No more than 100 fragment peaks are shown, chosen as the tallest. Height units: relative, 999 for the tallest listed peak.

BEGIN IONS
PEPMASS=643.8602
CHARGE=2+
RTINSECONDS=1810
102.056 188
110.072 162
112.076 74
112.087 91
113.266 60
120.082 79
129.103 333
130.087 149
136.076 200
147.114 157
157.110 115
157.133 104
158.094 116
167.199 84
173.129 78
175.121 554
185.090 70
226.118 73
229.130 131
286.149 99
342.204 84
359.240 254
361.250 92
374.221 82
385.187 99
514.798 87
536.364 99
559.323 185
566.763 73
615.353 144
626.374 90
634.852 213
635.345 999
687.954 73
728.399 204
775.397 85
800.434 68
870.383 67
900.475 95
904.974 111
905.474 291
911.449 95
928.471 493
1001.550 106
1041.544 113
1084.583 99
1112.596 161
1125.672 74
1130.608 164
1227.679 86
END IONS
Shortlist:
1) RELLSEAEIAR (0.99)
Modifications: none; Molecular formula: C54H95N17O19; Error: +5.3 ppm; Share of listed intensity explained: 57%; Cleavages seen: 7 of 10; Source protein: Small ribosomal subunit protein bS21m (MRP21, P38175); Protein positions: 80-90; Measured neutral mass: 1285.706 Da; Residues whose order the peaks leave open: S5-E6, A7-E8
Peak assignments:
  102.056 immonium E
  112.087 immonium R-NH3
  157.110 y1-H2O
  158.094 y1-NH3
  175.121 y1
  229.130 y2-NH3
  286.149 b2
  359.240 y3
  559.323 y5
  634.852 prec-H2O++
  635.345 prec-NH3++
  728.399 b6
  775.397 y7
  900.475 a8
  911.449 b8-NH3
  928.471 b8
  1001.550 y9
  1041.544 b9
  1112.596 b10
  1130.608 y10

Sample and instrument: Sample organism: Saccharomyces cerevisiae. The study screens AMPylated (and phosphorylated) proteins in yeast mitochondria from wild-type cells and cells lacking the SelO-family AMPylase Fmp40. Percoll-purified mitochondria from both strains were analysed label-free, alongside Trx3-myc pull-downs from both backgrounds. A role for Atp16 serine 29 modification in ATP synthase coupling was then tested with point mutants. Conditions of this sample: material: mitochondria; genotype: wild type; method: Orbitrap Exploris 480, DDA positive mode. Enzyme used for proteolysis: trypsin. Dissociation method: HCD.